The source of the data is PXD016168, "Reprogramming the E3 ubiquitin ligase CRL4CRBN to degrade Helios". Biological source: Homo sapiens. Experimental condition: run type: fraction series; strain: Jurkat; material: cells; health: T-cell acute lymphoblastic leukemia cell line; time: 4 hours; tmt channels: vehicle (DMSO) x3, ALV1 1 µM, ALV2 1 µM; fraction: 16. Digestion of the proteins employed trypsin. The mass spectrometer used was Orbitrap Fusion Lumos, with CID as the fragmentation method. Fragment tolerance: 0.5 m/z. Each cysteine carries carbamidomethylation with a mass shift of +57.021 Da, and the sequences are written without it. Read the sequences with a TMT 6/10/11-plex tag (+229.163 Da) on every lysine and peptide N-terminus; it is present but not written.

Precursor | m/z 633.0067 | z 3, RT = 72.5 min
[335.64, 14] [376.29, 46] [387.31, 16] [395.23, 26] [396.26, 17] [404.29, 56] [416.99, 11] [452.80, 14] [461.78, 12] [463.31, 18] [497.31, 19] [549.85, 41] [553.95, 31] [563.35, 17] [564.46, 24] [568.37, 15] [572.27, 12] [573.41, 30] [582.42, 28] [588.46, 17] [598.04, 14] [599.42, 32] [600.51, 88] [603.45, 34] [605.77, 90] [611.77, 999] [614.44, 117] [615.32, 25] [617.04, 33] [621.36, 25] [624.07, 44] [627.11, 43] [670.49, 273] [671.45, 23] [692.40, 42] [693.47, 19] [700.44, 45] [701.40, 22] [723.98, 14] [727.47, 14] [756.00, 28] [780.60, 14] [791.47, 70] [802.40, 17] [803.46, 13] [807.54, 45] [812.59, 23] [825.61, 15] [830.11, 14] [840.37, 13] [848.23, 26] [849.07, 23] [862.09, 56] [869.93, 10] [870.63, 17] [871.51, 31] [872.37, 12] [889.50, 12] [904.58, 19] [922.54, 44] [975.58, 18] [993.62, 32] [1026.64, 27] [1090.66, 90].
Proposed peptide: SM(+15.99)VEVLADHPGELVR
Estimated probability: 99%
Modified residues: oxidation on M2 | Molecular formula: C79[13C]4H138N21[15N]O26S | Precursor error: +0.3 ppm | Explained intensity: 35% | Protein match: Runt-related transcription factor 1 (RUNX1, Q01196) | Position in protein: 50-64 | Species: Homo sapiens
Identified fragments: 670.49 -> y6; 614.44 -> b9++; 1090.66 -> b8; 605.77 -> b9-H2O++ or b9-NH3++; 791.47 -> b5; 862.09 -> b14++; 404.29 -> y7++; 807.54 -> y7; 922.54 -> y8; 692.40 -> b4; 603.45 -> y11++; 993.62 -> y9; 553.95 -> y10++; 573.41 -> y5; 756.00 -> b12++; 671.45 -> y6 M+1; 812.59 -> b13++; 693.47 -> b4 M+1